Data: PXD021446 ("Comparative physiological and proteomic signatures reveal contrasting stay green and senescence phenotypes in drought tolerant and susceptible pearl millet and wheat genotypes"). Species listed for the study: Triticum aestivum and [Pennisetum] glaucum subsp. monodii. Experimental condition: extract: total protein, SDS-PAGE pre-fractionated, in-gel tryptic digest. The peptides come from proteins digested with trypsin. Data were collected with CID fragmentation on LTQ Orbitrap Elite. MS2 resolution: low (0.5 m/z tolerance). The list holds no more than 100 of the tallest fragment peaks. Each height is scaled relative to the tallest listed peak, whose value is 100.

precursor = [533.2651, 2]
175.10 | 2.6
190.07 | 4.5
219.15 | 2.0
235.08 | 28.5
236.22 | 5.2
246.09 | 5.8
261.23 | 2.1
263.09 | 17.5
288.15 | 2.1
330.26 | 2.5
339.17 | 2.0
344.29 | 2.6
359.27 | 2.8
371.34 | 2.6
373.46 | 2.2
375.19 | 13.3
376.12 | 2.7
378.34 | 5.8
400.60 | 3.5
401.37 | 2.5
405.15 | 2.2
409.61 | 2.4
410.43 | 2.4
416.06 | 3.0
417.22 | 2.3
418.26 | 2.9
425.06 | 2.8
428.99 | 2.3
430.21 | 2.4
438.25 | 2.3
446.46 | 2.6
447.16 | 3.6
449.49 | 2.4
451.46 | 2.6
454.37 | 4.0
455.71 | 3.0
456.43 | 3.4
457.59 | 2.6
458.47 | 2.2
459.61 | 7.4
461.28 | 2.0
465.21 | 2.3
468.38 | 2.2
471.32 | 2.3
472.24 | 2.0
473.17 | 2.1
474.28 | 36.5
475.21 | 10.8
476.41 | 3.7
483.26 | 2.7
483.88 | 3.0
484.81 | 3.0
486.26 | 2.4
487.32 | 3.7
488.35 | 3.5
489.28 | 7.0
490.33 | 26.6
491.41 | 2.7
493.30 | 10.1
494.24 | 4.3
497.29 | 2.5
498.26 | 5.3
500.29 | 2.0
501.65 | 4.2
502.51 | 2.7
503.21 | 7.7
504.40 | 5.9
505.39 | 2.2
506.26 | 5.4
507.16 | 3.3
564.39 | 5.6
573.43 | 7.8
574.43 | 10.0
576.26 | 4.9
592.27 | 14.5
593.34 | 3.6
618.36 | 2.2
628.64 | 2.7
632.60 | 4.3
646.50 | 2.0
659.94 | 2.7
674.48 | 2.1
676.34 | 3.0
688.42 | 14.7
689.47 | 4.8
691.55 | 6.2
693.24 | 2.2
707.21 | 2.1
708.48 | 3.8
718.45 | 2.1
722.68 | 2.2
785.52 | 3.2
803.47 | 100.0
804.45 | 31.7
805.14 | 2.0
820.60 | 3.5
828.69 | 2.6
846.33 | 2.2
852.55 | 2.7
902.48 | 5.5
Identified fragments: y1 at 175.10; a2 at 235.08; b2 at 263.09; y3 at 375.19; y3 isotope at 376.12; b3 at 378.34; y4 at 474.28; b4 at 493.30; b4 isotope at 494.24; y5 at 573.43; b5-H2O at 574.43; b5 at 592.27; b5 isotope at 593.34; y6 at 688.42; y6 isotope at 689.47; y7 at 803.47; y7 isotope at 804.45; y8 at 902.48
Leading candidate: YVDDVVEAR, 99%
PTMs: none | Chemical formula: C46H72N12O17 | Monoisotopic mass: 1064.5138 Da | Explained intensity: 52% | Backbone bonds with an ion: 7 of 8